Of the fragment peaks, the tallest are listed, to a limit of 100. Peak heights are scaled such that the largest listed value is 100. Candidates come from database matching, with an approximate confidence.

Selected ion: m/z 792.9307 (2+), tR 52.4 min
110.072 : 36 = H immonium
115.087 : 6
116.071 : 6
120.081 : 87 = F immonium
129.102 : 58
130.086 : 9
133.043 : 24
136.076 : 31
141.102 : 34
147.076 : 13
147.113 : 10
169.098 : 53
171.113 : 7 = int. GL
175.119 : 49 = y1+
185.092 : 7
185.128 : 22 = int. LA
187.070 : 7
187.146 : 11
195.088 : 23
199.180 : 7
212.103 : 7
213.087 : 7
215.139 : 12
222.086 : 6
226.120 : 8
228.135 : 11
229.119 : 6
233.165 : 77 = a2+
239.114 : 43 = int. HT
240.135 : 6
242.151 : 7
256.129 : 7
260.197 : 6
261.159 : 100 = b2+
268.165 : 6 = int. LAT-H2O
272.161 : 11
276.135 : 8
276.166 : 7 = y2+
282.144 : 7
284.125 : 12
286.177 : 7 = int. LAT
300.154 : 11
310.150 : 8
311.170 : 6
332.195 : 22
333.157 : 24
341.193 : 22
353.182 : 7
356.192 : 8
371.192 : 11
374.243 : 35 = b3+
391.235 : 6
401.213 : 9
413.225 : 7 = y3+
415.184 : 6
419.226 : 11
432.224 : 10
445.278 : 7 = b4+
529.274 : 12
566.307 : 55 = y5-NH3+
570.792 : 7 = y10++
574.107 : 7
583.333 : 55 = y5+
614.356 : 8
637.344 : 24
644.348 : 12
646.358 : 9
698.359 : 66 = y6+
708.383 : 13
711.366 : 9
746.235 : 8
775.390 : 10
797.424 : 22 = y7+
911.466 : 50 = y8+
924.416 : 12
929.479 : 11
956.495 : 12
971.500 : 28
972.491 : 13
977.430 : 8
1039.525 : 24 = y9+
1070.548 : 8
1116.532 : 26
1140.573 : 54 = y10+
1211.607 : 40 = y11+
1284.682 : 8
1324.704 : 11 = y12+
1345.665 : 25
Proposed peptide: FLLATQNVDGLHTR [firm]
Modified residues: none | Molecular formula: C70H113N21O21 | Calculated mass: 1583.8420 Da | Precursor mass error: +3.1 ppm | Explained intensity: 51% | Backbone bonds with an ion: 11 of 13 | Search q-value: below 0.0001 | Protein: NAD-dependent protein deacylase (cobB, Q1D737) | Position in protein: 91-104 | Species: Myxococcus xanthus | Stretches of unproven order: F1-L2, G10-L11

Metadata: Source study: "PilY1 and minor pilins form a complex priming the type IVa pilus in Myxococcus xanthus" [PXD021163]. Sample organism: Myxococcus xanthus DK 1622. Experimental condition: strain: DK1622 derivative. Digested with trypsin. Run on Q Exactive.